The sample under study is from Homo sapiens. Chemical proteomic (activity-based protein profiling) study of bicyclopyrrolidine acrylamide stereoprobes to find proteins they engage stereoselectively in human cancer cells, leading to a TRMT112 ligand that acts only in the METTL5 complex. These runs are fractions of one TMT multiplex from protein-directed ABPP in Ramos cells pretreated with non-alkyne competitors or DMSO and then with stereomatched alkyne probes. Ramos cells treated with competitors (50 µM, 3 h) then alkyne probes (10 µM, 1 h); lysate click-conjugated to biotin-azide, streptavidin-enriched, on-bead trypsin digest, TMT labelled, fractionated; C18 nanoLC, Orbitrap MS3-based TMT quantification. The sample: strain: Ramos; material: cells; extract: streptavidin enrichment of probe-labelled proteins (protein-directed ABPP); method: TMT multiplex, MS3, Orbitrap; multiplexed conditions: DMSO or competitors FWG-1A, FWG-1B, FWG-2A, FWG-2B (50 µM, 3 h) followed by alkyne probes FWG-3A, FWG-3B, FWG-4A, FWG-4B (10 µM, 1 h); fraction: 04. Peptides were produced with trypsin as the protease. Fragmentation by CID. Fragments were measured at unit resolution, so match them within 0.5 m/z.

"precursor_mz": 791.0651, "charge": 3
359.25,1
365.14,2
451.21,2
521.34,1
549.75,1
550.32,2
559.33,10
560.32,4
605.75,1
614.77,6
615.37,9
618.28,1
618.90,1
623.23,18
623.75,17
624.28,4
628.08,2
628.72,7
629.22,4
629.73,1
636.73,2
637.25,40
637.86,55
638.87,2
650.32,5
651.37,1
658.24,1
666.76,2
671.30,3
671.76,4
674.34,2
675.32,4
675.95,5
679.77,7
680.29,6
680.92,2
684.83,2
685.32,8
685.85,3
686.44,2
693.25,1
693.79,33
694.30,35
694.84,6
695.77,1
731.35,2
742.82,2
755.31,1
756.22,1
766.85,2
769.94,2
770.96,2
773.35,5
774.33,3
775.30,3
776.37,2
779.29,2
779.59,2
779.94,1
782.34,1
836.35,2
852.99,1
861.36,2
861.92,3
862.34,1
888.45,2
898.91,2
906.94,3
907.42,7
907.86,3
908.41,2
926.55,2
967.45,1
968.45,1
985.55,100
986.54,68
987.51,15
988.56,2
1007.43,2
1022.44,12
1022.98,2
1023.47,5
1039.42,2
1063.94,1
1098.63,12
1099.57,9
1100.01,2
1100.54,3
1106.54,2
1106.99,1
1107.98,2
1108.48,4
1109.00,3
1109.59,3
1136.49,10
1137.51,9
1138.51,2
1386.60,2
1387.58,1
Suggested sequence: (tmtpro)-SEEWADNHLPLTDAELAR
Conf.: 0.99
Modified residues: a TMTpro tag on the N-terminus; Molecular formula: C97[13C]7H160N26[15N]2O35; Calculated mass: 2370.1776 Da; Share of listed intensity explained: 52%; Order not fixed by the main ion series: S1-E3, P10-L11, T12-D13, A14-R18
Ion assignments:
y5: 559.33
y5 iso1: 560.32
b8 2+: 637.25
b3: 650.32
b3 iso1: 651.37
y12 2+: 675.32
b9-H2O 2+: 684.83
b9 2+: 694.30
y7: 775.30
y7 iso1: 776.37
b4: 836.35
b13 2+: 906.94
b5: 907.42
y9: 985.55
y9 iso1: 986.54
b6: 1022.44
y10: 1098.63
y10 iso1: 1099.57
a7: 1108.48
b7: 1136.49
b7 iso1: 1137.51